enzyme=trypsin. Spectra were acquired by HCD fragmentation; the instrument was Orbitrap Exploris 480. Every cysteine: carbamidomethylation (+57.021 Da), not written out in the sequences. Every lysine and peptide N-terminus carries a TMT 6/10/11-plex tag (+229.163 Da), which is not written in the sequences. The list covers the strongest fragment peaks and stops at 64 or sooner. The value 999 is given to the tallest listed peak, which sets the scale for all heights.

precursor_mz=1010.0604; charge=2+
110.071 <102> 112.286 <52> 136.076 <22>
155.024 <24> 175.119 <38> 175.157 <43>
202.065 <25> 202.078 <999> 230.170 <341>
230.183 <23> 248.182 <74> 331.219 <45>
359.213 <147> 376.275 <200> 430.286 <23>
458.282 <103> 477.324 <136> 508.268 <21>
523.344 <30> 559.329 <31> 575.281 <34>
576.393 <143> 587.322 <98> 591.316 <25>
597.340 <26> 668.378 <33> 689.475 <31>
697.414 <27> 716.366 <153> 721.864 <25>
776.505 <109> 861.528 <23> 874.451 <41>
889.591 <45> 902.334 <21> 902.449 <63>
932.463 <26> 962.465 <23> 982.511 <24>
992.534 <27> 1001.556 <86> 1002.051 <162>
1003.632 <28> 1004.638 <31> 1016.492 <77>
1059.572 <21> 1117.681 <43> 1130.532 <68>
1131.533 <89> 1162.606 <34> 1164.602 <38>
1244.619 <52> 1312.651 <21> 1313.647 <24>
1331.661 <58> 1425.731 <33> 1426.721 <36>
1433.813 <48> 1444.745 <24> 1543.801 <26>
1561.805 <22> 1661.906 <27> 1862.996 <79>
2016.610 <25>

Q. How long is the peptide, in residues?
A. Length: 13 residues.

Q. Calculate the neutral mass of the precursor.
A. Computed: 2018.106 Da. Method: (m/z − 1.00728) × 2.

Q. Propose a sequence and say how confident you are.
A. EVEEWNNLSIVTK
Confidence: almost certain, 99%

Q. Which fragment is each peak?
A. 230.170 is cleaved tag, 331.219 is a1, 359.213 is b1, 376.275 is y1, 430.286 is a2, 458.282 is b2, 477.324 is y2, 559.329 is a3, 576.393 is y3, 587.322 is b3, 689.475 is y4, 716.366 is b4, 776.505 is y5, 874.451 is a5, 889.591 is y6, 902.449 is b5, 1001.556 is p-NH3^2+, 1002.051 is p-NH3^2+ 13C, 1003.632 is y7, 1004.638 is y7 13C, 1016.492 is b6, 1117.681 is y8, 1130.532 is b7, 1131.533 is b7 13C, 1425.731 is b10-H2O

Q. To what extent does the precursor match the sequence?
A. theoretical_mz=1010.0618; error=-1.4 ppm.

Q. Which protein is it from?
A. AAA family ATPase (EU348_05970, A0A411DK85, Chryseobacterium indologenes), residues 464 to 476.

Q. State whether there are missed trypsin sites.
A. Count: 0.